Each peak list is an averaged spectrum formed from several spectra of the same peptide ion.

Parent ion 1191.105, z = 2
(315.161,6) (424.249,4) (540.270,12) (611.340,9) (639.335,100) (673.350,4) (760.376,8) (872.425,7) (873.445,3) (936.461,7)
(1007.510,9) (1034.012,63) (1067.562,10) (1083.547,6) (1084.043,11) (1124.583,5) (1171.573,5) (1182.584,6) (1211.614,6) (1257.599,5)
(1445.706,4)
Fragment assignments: 639.34 (b6); 1034.01 (y19^2+); 540.27 (b5); 1084.04 (y20^2+ 13C); 1067.56 (y9); 611.34 (a6); 1007.51 (b10); 760.38 (y6); 936.46 (b9); 315.16 (b3); 1182.58 (prec-NH3^2+); 1211.61 (y11); 1083.55 (y20^2+); 1124.58 (y10); 1257.60 (b12); 424.25 (int. VPQV); 1445.71 (y13); 673.35 (y5)
Best candidate: SQVPQVPEAAYSGPPLSYYVTK (99%)
Elemental formula: C110H165N25O34; Theoretical neutral mass: 2380.1951 Da; Share of listed intensity explained: 95%; Cleavages seen: 11 of 21; Stretches of unproven order: S1-Q2, P4-Q5, P7-A9, P14-L16, Y18-K22

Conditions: Origin (species): Zea mays. Tandem mass spectra were obtained by CID.